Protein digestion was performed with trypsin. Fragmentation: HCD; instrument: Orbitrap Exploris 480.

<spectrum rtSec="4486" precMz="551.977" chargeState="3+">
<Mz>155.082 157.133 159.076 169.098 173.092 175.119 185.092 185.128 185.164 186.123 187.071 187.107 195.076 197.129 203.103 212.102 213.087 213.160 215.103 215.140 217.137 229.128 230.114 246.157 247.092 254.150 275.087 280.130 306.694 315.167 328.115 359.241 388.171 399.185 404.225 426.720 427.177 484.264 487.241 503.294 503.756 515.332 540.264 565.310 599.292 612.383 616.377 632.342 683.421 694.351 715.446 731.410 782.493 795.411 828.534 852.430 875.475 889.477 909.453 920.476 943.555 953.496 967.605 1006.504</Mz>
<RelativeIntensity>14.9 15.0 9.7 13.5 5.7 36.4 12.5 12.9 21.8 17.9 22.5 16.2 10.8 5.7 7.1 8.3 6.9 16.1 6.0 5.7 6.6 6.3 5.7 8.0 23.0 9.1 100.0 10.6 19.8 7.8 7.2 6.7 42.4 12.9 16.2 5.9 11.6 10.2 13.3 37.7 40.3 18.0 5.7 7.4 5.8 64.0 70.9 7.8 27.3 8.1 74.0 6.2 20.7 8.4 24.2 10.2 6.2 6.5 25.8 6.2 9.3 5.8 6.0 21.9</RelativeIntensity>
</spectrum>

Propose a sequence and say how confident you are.
ETDVIEK[Carbamidomethyl]VAPGVIAR (very likely, 90%)

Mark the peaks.
- y(1), 175.119
- y(2), 246.157
- y(3), 359.241
- y(5), 515.332
- y(6), 612.383
- y(6)²⁺, 306.694
- y(7), 683.421
- y(8), 782.493
- y(9), 967.605
- y(2)-NH3, 229.128
- b(2)-H2O, 213.087
- b(3)-H2O, 328.115
- b(5)-H2O, 540.264
- b(8)-H2O, 953.496
- b(14)-H2O²⁺, 731.410
- a(2), 203.103
- internal-PGV, 254.150

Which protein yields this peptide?
ATP synthase subunit alpha (atpA, Q1LHK8), residues 125 to 139.

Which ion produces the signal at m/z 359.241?
You are looking at y(3) at m/z 359.241, which corresponds to the last 3 residues (IAR), charge 1+.